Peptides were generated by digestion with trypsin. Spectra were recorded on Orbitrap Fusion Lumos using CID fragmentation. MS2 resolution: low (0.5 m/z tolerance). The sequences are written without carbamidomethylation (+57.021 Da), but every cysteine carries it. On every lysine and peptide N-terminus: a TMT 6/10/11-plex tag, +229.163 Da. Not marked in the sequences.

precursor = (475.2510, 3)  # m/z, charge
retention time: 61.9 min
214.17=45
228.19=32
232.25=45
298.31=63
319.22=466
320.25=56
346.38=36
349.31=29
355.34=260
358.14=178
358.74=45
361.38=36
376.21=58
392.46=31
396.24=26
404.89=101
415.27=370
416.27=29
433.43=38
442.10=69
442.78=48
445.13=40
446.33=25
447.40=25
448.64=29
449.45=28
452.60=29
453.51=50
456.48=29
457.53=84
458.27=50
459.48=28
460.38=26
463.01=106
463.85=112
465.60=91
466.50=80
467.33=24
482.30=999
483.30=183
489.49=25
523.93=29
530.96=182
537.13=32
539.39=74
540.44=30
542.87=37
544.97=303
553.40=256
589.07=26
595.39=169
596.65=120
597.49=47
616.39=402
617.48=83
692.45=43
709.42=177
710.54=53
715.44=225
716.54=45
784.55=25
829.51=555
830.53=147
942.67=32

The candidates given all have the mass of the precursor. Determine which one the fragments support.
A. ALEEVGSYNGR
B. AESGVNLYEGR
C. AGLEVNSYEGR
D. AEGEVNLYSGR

Answer: D, AEGEVNLYSGR.

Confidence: 0.99
Assigned peaks: 232.25 -> y2, 319.22 -> y3, 482.30 -> y4, 595.39 -> y5, 298.31 -> y5^2, 709.42 -> y6, 355.34 -> y6^2, 404.89 -> y7^2, 616.39 -> b4, 715.44 -> b5, 358.14 -> b5^2, 829.51 -> b6, 415.27 -> b6^2, 942.67 -> b7, 214.17 -> y2-H2O, 463.01 -> b7-H2O^2, 553.40 -> b8^2 or y10-H2O^2, 483.30 -> y4 M+1, 617.48 -> b4 M+1, 710.54 -> y6 M+1, 716.54 -> b5 M+1, 830.53 -> b6 M+1